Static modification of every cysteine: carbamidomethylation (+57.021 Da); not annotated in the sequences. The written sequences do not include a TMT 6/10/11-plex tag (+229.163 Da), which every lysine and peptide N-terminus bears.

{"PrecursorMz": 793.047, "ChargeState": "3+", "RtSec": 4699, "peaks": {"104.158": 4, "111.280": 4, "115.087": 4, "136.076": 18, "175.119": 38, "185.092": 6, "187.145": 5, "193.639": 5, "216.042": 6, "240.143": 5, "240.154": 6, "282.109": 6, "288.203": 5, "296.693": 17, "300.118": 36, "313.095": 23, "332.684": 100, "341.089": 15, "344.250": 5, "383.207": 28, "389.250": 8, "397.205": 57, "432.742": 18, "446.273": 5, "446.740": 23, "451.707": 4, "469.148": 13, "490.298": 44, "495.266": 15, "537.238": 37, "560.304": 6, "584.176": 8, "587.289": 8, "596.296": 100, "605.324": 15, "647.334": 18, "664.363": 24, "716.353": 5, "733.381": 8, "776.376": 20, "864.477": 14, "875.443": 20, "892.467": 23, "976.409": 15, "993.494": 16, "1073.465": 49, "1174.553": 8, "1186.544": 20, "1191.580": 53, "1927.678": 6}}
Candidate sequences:
1) RYDEVPSDLPY(+79.97)QDTTIR (prob. 99%)
Modifications: phosphorylation on Y11
Chemical formula: C98[13C]4H159N25[15N]O37P
Matched intensity: 87%
Backbone bonds with an ion: 14 of 16
Protein match: MARVEL domain-containing protein 2 (MARVELD2, Q8N4S9)
Precursor neutral mass: 2376.119 Da
Order not fixed by the main ion series: Y2-D3, S7-D8
Marked peaks: 596.296 [b8++], 332.684 [b3++], 397.205 [b4++], 1191.580 [b8+], 1073.465 [y8+], 490.298 [y4+], 175.119 [y1+], 537.238 [y8++], 300.118 [internal-PSD], 664.363 [b3+], 446.740 [b5++], 313.095 [internal-PY(+79.97)-CO], 892.467 [b5+], 776.376 [b4-NH3+], 1186.544 [y9+], 875.443 [b5-NH3+], 136.076 [Y immonium], 647.334 [b3-NH3+], 341.089 [internal-PY(+79.97)], 605.324 [y5+], 976.409 [y7+], 495.266 [b6++], 864.477 [a5+], 469.148 [internal-PY(+79.97)Q], 733.381 [y6+], 1174.553 [b8-NH3+], 389.250 [y3+], 584.176 [internal-PY(+79.97)QD], 587.289 [b8-H2O++], 282.109 [internal-PSD-H2O], 185.092 [internal-PS], 216.042 [Y(ph) immonium], 716.353 [y6-NH3+], 288.203 [y2+], 193.639 [b1++]

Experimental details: Origin (species): Homo sapiens. Experimental condition: material: epithelial cells; health: HER2-positive breast cancer; extract: phosphotyrosine immunoprecipitation and IMAC phosphopeptide enrichment. Digestion was done with trypsin. Data were collected with HCD fragmentation on Q Exactive.